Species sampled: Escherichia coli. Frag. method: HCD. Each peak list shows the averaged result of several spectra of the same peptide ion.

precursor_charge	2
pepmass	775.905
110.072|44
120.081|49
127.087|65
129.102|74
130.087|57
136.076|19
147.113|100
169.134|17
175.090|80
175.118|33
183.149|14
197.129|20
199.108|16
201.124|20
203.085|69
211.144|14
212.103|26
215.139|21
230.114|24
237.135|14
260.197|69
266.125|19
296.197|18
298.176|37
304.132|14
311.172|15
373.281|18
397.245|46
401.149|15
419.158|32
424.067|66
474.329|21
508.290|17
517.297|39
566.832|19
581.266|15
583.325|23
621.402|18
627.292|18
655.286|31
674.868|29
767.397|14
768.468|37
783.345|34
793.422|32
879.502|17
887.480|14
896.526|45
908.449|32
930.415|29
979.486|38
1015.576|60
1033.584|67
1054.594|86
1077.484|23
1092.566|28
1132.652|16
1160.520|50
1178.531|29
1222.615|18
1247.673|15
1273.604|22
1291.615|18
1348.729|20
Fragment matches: 147.113 y1; 175.090 a2; 129.102 y1-H2O; 203.085 b2; 260.197 y2; 1033.584 y8; 1015.576 y8-H2O; 130.087 y1-NH3; 1160.520 b10-H2O; 120.081 immonium F; 896.526 y7; 110.072 immonium H; 517.297 y8^2+; 768.468 y6; 783.345 b7; 419.158 b4; 655.286 b6; 930.415 b8; 1178.531 b10; 674.868 y11^2+; 1077.484 b9; 1273.604 b11-H2O; 215.139 TL internal; 474.329 y4; 1348.729 y11; 197.129 TL-H2O internal; 566.832 y9^2+; 266.125 HQ internal; 373.281 y3; 627.292 a6; 621.402 y5; 1291.615 b11; 508.290 y8-H2O^2+; 879.502 y7-NH3; 1132.652 y9; 1247.673 y10; 401.149 b4-H2O; 237.135 VH internal; 767.397 precursor-NH3^2+; 304.132 b3
Putative peptide: AMTDVHQFFTLLK (high, 99%)
Chemical formula: C72H111N17O19S
Intensity explained: 66%
Order not shown by the fragments: A1-M2